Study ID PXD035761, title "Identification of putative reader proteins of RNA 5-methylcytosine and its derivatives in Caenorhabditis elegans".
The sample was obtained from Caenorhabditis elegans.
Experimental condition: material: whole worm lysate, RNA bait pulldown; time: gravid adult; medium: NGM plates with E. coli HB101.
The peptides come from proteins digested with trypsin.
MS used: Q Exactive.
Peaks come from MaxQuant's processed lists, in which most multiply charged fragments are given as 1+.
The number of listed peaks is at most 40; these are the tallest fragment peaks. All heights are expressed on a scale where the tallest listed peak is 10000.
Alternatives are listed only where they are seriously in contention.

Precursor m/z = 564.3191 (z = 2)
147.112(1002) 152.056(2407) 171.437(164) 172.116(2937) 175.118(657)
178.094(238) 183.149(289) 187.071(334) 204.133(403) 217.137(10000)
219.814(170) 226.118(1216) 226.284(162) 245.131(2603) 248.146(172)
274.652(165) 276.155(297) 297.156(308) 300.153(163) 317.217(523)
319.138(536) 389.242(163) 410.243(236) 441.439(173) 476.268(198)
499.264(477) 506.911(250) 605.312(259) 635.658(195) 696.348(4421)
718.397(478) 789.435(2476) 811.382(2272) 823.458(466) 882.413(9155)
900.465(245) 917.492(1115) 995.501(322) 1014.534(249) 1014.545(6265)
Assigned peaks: y(1) (147.112), y(2) (276.155), y(3) (389.242), y(4) (476.268), y(5) (605.312), y(6) (718.397), y(7) (789.435), y(8) (917.492), y(9) (1014.545), b(4) (410.243), y(8)-NH3 (900.465), y(9)-NH3(2+) (499.264), a(2) (183.149), int. PQA (297.156)
Match: LPQALESLEK - 99%
PTMs: none
Molecular formula: C50H86N12O17
Monoisotopic mass: 1126.6234 Da
Matched intensity: 25%
Bonds covered: 9 of 9
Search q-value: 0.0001
Protein: Signal recognition particle subunit SRP72 (srpa-72, P91240)
Location: 187-196
Observed mass: 1126.624 Da
Order not shown by the fragments: none